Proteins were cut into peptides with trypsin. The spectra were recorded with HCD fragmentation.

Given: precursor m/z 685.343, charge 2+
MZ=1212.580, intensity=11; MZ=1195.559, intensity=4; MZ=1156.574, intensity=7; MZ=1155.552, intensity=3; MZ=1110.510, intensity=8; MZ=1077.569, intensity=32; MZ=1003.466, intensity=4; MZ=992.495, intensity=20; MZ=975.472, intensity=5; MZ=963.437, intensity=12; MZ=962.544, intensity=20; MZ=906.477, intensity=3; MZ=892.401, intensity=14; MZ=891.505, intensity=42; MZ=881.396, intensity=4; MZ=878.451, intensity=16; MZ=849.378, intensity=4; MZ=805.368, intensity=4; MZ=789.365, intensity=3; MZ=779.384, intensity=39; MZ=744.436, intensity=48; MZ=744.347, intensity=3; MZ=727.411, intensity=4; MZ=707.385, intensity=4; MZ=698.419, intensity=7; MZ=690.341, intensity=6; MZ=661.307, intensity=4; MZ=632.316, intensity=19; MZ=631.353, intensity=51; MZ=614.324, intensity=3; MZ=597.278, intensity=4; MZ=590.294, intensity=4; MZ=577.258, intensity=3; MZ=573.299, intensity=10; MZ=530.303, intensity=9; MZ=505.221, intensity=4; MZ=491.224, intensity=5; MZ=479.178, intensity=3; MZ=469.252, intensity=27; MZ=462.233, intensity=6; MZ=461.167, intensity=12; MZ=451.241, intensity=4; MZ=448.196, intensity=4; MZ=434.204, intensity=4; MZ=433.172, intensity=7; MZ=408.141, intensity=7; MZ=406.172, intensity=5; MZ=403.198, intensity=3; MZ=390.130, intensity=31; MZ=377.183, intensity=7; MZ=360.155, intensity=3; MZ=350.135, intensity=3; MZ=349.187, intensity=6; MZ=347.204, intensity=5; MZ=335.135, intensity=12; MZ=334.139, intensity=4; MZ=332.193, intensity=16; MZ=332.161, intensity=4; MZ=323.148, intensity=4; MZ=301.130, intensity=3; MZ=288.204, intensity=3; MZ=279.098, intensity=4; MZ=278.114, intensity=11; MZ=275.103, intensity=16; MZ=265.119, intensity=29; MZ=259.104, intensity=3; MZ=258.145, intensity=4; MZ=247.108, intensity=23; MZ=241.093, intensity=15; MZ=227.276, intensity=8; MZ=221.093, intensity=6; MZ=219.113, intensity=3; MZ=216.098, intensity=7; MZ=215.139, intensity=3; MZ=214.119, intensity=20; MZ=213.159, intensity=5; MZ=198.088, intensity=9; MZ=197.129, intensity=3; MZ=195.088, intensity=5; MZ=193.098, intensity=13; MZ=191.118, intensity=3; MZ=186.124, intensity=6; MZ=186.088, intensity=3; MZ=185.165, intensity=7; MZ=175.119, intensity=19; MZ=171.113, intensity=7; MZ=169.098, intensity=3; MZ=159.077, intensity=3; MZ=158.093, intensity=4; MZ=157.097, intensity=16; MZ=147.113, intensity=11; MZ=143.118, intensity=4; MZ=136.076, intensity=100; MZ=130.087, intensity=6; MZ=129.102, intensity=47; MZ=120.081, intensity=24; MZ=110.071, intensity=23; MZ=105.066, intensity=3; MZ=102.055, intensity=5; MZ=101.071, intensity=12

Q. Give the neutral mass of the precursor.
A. Computed: 1368.671 Da. Method: (m/z − 1.00728) × 2.

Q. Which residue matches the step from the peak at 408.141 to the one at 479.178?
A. The gap comes to 71.037. The residue that fits is alanine (A), residue mass 71.037.

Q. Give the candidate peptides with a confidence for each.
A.
1. EYDAFITNQLR (0.99)

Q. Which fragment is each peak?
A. 101.071: Imm-Q | 102.055: a1 | 120.081: Imm-F | 136.076: Imm-Y | 158.093: y1-NH3 | 175.119: y1 | 191.118: internal AF-CO | 197.129: internal IT-H2O | 198.088: internal TN-H2O | 215.139: internal IT | 216.098: internal TN | 219.113: internal AF | 265.119: a2 | 275.103: b2-H2O | 279.098: internal YD | 288.204: y2 | 334.139: internal DAF | 350.135: internal YDA | 390.130: b3-H2O | 408.141: b3 | 461.167: b4-H2O | 479.178: b4 | 530.303: y4 | 614.324: y5-NH3 | 631.353: y5 | 727.411: y6-NH3 | 744.436: y6 | 891.505: y7 | 962.544: y8 | 1077.569: y9 | 1195.559: b10

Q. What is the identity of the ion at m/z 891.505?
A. Assignment for m/z 891.505: y7, i.e. the last 7 residues (FITNQLR), charge 1+.

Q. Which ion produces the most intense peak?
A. m/z 136.076 = Imm-Y; the immonium ion of tyrosine.

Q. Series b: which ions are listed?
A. b3, b4 and b10.

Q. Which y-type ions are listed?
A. y1, y2, y4, y5, y6, y7, y8 and y9.